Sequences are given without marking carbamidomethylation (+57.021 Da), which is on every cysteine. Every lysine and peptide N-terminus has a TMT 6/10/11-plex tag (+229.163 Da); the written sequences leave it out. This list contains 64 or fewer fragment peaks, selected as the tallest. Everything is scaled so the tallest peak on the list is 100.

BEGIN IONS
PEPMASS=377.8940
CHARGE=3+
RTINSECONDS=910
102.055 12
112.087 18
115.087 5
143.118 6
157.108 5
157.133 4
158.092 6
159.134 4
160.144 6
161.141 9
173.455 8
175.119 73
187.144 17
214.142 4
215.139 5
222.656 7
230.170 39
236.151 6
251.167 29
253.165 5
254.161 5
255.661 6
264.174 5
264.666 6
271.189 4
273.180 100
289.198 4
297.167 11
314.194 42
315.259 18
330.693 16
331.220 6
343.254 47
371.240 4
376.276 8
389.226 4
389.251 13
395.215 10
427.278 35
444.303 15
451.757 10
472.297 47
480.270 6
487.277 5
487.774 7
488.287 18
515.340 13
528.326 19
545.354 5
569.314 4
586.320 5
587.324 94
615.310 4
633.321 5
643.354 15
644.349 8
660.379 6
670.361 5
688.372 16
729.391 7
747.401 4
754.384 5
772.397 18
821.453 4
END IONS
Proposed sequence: LEDTIRR (0.70); alternatively IEDTLRR (0.30)
Precursor neutral mass: 1130.660 Da
Peak identities for the leading candidate:
  273.180 y4 2+
  587.324 b3
  175.119 y1
  472.297 b2
  343.254 b1
  314.194 y2-NH3
  230.170 intact tag
  427.278 y3-NH3
  528.326 y4-NH3
  772.397 y6-NH3
  112.087 imm R-NH3
  315.259 a1
  187.144 int(TI-CO)
  330.693 y5 2+
  688.372 b4
  444.303 y3
  643.354 y5-NH3
  102.055 imm E
  395.215 y6 2+
  222.656 y3 2+
  264.666 y4-NH3 2+
  331.220 y2
  660.379 y5
  158.092 y1-NH3
  670.361 b4-H2O
  264.174 y4-H2O 2+
  545.354 y4
  157.108 y1-H2O
  215.139 int(TI)
  371.240 int(TIR)
  214.142 y3-NH3 2+
  569.314 b3-H2O

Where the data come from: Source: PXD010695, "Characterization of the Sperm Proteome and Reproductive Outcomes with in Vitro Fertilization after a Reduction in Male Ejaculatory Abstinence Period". Organism of origin: Homo sapiens. The peptides result from digestion with trypsin. Note that the data were acquired on Orbitrap Fusion with HCD fragmentation.